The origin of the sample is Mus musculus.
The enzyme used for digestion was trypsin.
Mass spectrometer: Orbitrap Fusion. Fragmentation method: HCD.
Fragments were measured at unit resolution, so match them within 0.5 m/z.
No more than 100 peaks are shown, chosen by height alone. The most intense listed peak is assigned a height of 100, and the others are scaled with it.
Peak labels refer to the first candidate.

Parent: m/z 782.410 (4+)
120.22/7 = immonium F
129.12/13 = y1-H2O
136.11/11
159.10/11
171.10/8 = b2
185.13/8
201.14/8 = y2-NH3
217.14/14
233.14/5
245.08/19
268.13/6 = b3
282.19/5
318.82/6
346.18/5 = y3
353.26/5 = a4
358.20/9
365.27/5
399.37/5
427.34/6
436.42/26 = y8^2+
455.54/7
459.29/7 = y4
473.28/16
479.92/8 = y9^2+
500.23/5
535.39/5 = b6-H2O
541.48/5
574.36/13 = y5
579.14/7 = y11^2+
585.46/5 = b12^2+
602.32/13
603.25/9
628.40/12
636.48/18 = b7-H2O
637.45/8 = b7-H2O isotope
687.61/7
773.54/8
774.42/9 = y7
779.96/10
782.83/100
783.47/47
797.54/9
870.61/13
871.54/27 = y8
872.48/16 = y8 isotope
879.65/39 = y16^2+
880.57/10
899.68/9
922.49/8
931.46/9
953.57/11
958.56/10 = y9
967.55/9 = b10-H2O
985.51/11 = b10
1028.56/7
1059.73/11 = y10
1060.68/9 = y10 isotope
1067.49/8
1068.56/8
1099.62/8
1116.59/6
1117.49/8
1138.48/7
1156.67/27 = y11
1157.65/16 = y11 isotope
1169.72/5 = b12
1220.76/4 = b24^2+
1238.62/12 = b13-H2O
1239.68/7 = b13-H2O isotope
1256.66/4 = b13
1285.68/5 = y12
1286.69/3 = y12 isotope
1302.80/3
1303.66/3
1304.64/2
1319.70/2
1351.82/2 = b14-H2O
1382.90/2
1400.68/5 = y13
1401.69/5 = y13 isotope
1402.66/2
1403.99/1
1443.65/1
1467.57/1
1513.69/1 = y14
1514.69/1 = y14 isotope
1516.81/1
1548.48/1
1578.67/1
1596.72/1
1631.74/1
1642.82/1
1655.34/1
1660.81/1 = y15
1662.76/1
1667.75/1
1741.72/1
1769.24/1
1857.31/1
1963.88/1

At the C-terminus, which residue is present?
Lysine, symbol K.

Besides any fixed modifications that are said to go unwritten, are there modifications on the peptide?
Negative.

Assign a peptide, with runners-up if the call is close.
VAPLATTEDSLASIPFIDEPTSPSIDLQAK
How sure: confident, 99%

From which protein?
Rho GTPase-activating protein 23 (Arhgap23, Q69ZH9), residues 529 to 558.